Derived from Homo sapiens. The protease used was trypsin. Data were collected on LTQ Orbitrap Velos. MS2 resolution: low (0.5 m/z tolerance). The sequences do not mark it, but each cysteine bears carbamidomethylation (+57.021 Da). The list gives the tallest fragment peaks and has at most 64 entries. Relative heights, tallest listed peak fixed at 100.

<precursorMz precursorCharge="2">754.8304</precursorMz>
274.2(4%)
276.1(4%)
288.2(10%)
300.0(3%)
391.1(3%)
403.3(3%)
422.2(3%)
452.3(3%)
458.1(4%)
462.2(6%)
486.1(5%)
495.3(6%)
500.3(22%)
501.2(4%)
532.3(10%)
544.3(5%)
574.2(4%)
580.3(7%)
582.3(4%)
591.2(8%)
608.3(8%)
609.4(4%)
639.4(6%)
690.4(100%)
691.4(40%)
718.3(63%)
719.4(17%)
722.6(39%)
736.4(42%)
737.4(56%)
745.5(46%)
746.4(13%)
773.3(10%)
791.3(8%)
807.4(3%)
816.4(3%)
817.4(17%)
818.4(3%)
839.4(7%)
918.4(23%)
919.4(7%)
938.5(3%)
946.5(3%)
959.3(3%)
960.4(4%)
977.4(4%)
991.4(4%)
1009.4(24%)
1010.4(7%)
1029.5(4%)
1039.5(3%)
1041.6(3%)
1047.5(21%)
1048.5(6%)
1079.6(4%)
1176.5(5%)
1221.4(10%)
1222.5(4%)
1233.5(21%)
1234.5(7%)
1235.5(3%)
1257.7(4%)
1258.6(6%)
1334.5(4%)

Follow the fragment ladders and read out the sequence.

Precursor m/z 754.8304 at 2+ works out to 1507.646 Da neutral mass.

y ladder (C-terminus first), start = water + proton (19.018):
y2 288.2: +269.2 = a gap that fits L/I + R (order open)
y3 403.3: +115.1 = D
y4 532.3: +129.0 = E
y? 718.3: +186.0 = a gap that fits W, or A + D, or E + G, or S + V (order open)
y? 817.4: +99.1 = V
y? 918.4: +101.0 = T
y? 1047.5: +129.1 = E
y? 1176.5: +129.0 = E
y? 1233.5: +57.0 = G
End of the y ladder to MH+: 275.2 = a gap that fits C(+57.02) + D, or F + K/Q, or K/Q + M(+15.99) (order open)

For the b series, read from the N-terminus and start from a proton (1.007):
b2 276.1: +275.1 = a gap that fits C(+57.02) + D, or F + K/Q, or K/Q + M(+15.99) (order open)
b? 462.2: +186.1 = a gap that fits W, or A + D, or E + G, or S + V (order open)
b? 591.2: +129.0 = E
b? 791.3: +200.1 = a gap that fits A + E, or L/I + S, or T + V (order open)
b? 977.4: +186.1 = a gap that fits W, or A + D, or E + G, or S + V (order open)
b? 1221.4: +244.0 = a gap that fits D + E, or F + P, or L/I + M, or M(+15.99) + P (order open)
b? 1334.5: +113.1 = L/I
Mass difference, last b ion to MH+ minus H2O: 156.1 = R

The steps fix [275.1 Da]GEETV[186.1 Da]EDLR, where a mass stands for residues that they leave open. L = Leu or Ile.

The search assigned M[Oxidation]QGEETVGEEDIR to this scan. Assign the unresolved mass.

The gap of 275.1 is M[Oxidation]Q, calculated 275.094.
The gap of 186.1 is GE, calculated 186.064.
Whole peptide: calculated 1507.646 Da, measured 1507.646.

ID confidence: 0.99
Explained peaks: {"b2+": 276.1, "y2+": 288.2, "y3+": 403.3, "b4+": 462.2, "y4+": 532.3, "b5-NH3+": 574.2, "b5+": 591.2, "y6+": 718.3, "y6+ M+1": 719.4, "parent-H2O++": 745.5, "b7-H2O+": 773.3, "b7+": 791.3, "y7+": 817.4, "y7+ M+1": 818.4, "y8+": 918.4, "y8+ M+1": 919.4, "b9-H2O+": 959.3, "b9-NH3+": 960.4, "b9+": 977.4, "y9-H2O+": 1029.5, "y9+": 1047.5, "y9+ M+1": 1048.5, "y10+": 1176.5, "b11+": 1221.4, "b11+ M+1": 1222.5, "y11+": 1233.5, "y11+ M+1": 1234.5, "b12+": 1334.5}